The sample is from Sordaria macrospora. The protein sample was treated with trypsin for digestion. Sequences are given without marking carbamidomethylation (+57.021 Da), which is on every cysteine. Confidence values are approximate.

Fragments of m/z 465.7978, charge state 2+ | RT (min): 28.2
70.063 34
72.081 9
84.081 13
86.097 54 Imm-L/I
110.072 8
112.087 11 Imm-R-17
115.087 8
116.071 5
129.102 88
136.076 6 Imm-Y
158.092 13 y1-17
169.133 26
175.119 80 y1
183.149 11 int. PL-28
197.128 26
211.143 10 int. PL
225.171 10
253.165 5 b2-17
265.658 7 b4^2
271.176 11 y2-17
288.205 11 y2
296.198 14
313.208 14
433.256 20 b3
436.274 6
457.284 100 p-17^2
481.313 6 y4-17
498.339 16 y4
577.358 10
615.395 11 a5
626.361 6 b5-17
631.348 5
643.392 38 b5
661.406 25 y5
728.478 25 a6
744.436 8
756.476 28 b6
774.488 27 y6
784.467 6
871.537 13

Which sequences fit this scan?
RIYPLLR (0.99)